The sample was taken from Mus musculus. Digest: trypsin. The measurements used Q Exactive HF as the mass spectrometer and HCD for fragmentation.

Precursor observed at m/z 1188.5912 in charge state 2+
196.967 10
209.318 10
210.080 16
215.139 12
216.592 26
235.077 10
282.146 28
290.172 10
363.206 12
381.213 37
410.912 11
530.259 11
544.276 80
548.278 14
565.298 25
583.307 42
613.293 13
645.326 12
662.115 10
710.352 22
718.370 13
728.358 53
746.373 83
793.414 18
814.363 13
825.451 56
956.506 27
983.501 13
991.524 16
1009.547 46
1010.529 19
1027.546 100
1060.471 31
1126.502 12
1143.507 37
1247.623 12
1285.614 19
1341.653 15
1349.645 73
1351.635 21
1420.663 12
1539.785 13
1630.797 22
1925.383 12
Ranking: {"TTPPSVYPLAPGSAAQTNSM[Oxidation]VTLG": "35%", "TTPPSVYPLAP[Oxidation]GSAAQTNSMVTLG": "20%", "something else": "45%"}
Positional isomers that this scan does not fully resolve.
Annotated peaks, assuming the first:
215.139  int. TL
282.146  b3-18
290.172  y3
381.213  int. PPSV
544.276  int. PPSVY
565.298  b6-18
583.307  b6
728.358  b7-18
746.373  b7
956.506  b9
1009.547  b10-18
1027.546  b10
1349.645  y14
1420.663  y15
1630.797  y17